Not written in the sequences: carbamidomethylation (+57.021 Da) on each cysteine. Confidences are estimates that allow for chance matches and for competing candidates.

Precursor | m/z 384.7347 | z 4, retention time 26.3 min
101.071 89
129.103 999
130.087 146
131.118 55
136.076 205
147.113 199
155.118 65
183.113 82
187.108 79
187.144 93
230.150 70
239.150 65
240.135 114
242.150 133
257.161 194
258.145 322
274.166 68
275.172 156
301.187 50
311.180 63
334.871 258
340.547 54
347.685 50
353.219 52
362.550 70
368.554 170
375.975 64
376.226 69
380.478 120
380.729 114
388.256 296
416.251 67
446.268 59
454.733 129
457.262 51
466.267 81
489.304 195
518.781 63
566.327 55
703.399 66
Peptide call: KATKYLKDVTLQK
Chance of being right: 0.99
Next best: none
Modifications: none; Calculated mass: 1534.9083 Da; Precursor error: +0.9 ppm; Bonds covered: 8 of 12; Species: Homo sapiens; Neutral mass: 1534.910 Da; Order taken from the database: K1-A2, K4-L6, D8-V9
Fragment assignments: 129.103 y1-18; 258.145 y2-17; 388.256 y3; 136.076 Y immonium; 147.113 y1; 489.304 y4; 257.161 y2-18; 275.172 y2; 130.087 y1-17; 242.150 internal-LQ; 380.478 precursor-17^4+; 380.729 precursor-17^4+ iso1; 101.071 Q immonium; 183.113 b2-17; 466.267 b8-17^2+; 230.150 internal-TK; 416.251 y7^2+; 703.399 y6; 446.268 y11^3+; 566.327 b10-17^2+; 353.219 b6^2+; 301.187 b3

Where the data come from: Derived from Homo sapiens. The study develops serial RNA interactome capture (serIC), repeated oligo-dT purification of UV-crosslinked poly(A) RNA-protein complexes, and applies it to nuclei of proliferating K562 cells to define the nuclear RNA-binding proteome. UV-crosslinked samples are compared with non-crosslinked controls across several replicate experiments. Whole proteomes of nuclear and cytoplasmic fractions are also measured for protein abundance. The sample: strain: K562; material: cytoplasmic fraction; extract: total protein; method: nanoLC-MS/MS Q Exactive Plus, data-dependent; fraction: unfractionated. Peptides were generated by digestion with trypsin. Fragmentation = HCD.